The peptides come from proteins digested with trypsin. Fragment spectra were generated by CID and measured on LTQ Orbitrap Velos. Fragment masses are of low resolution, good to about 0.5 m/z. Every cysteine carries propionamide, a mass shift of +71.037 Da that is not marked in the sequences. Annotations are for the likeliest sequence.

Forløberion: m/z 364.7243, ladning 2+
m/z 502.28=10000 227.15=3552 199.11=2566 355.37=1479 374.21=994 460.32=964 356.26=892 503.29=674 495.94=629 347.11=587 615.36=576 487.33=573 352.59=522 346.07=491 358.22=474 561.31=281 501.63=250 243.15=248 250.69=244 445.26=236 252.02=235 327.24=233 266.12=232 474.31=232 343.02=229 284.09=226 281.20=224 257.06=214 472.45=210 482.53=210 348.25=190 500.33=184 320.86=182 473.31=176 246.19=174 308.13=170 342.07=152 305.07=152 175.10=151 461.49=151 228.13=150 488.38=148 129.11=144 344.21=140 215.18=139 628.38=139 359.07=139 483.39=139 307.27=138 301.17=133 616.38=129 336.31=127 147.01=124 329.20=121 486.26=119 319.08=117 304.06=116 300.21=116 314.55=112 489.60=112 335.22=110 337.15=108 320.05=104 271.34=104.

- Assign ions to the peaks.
  502.28 y6+ | 227.15 b2+ | 199.11 a2+ | 355.37 b4+ | 374.21 y4+ | 503.29 y6+ isotope | 615.36 y7+ | 445.26 y5+ | 327.24 a4+ | 266.12 b3-H2O+ | 284.09 b3+ | 616.38 y7+ isotope

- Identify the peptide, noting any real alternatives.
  {"ILGAGAAR": "secure, 99%"}

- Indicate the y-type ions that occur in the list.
  y4, y5, y6 and y7.

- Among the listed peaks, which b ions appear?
  b2, b3 and b4.

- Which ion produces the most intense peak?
  Assignment for m/z 502.28: y6+, i.e. the last 6 residues (GAGAAR), charge 1+.